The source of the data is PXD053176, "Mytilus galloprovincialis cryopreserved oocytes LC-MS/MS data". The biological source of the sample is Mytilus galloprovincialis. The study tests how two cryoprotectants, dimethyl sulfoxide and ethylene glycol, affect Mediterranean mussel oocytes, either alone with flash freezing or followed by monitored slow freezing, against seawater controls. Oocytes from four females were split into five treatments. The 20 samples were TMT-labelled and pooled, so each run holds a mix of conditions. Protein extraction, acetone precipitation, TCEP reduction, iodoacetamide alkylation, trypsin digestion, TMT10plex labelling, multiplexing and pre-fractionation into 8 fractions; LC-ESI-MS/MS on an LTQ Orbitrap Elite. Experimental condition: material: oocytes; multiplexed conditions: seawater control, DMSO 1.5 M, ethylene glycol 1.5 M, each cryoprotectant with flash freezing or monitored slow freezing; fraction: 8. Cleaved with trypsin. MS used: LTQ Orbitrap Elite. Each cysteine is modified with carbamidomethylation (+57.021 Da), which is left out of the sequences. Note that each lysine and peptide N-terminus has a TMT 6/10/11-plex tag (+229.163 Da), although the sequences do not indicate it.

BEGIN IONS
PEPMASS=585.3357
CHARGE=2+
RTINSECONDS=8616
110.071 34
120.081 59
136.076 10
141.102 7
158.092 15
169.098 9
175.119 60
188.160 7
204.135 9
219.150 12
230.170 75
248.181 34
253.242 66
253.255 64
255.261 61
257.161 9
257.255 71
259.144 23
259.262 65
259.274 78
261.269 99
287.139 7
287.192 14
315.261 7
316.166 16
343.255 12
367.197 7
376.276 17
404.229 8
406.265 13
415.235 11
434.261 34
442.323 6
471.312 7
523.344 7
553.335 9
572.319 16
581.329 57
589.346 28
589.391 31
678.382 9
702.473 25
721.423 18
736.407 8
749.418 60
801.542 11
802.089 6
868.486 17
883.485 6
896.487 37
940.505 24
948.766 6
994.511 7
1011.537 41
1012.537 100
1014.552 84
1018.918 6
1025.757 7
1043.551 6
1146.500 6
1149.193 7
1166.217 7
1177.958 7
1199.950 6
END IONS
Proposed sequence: GFFPAFVR - very high
PTMs: only the fixed ones | Chemical formula: C56[13C]4H85N12[15N]O11 | Calculated monoisotopic mass: 1168.6596 Da | Error: -2.4 ppm | Backbone bonds with an ion: 7 of 7 | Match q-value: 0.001 | From protein: Solute carrier family 25 (Mitochondrial dicarboxylate transporter), member 10 (MGAL_10B061948, A0A8B6BRX3) | Measured neutral mass: 1168.657 Da | Stretches of unproven order: none
Annotation: 175.119 y1 | 589.346 y5 | 736.407 y6 | 883.485 y7 | 287.192 b1 | 434.261 b2 | 581.329 b3 | 678.382 b4 | 749.418 b5 | 896.487 b6 | 158.092 y1-NH3 | 257.161 y2-NH3 | 404.229 y3-NH3 | 572.319 y5-NH3 | 406.265 a2 | 553.335 a3 | 721.423 a5 | 316.166 internal FPA | 415.235 internal PAFV | 120.081 imm F | 230.170 cleaved tag